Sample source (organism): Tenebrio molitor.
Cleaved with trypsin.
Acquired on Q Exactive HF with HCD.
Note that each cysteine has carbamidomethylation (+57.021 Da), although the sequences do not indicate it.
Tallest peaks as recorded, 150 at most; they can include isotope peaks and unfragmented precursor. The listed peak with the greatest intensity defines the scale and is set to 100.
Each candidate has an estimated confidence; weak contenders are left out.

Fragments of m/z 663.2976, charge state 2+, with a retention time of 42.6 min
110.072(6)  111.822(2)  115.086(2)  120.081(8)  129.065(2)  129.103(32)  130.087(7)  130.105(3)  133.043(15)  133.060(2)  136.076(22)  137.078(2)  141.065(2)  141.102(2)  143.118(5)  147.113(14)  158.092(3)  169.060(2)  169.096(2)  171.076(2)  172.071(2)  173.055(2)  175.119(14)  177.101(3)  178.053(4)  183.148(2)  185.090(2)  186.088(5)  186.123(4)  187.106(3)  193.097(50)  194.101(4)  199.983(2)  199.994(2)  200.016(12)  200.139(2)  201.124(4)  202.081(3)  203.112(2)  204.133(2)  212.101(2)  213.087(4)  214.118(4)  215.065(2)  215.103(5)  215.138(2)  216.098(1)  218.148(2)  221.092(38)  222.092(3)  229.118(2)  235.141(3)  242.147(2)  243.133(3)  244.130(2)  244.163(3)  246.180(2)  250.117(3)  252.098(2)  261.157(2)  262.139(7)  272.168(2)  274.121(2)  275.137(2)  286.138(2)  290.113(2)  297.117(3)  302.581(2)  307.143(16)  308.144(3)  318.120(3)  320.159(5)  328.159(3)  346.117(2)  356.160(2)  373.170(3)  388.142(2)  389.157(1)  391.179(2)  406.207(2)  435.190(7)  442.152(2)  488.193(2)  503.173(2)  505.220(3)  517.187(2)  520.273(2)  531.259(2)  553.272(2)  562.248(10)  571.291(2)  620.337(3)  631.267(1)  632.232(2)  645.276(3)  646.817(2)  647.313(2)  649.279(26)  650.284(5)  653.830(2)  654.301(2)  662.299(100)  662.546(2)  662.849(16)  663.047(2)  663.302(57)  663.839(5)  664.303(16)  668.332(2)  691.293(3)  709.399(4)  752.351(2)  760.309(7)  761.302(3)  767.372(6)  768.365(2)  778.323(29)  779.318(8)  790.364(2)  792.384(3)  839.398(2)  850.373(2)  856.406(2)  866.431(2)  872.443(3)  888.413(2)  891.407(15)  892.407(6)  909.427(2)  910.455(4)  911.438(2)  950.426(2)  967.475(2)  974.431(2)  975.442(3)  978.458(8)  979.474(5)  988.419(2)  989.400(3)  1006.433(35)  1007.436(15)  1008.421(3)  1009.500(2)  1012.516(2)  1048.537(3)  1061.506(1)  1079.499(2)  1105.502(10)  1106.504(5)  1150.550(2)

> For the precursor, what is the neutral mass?
1324.581 Da, obtained as 2 × (m/z − 1.00728).

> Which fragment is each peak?
129.103 y1-H2O, 130.087 y1-NH3, 130.105 y1-H2O iso1, 136.076 imm(Y), 137.078 imm(Y) iso1, 147.113 y1, 172.071 int. GN, 187.106 int. VD-CO, 193.097 a2, 194.101 a2 iso1, 201.124 int. DI-CO, 215.103 int. VD, 215.138 int. IE-CO, 221.092 b2, 229.118 int. DI, 243.133 int. IE, 244.130 y2-H2O, 262.139 y2, 320.159 b3, 373.170 y3-H2O, 391.179 y3, 435.190 b4, 505.220 y4, 562.248 y5, 631.267 y6-H2O, 649.279 y6, 650.284 y6 iso1, 663.302 p^2+, 760.309 y7-H2O, 761.302 y7-NH3, 778.323 y7, 891.407 y8, 892.407 y8 iso1, 988.419 y9-H2O, 989.400 y9-NH3, 1006.433 y9, 1007.436 y9 iso1, 1105.502 y10, 1106.504 y10 iso1

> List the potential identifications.
GYVDIESGNEDK [near certain, 99%]

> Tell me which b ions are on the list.
b2, b3 and b4.

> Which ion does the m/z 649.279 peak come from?
mz=649.279; ion=y6; description=the last 6 residues (SGNEDK), charge 1+

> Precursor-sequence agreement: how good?
Theoretical m/z = 663.2964, thus error = +1.8 ppm.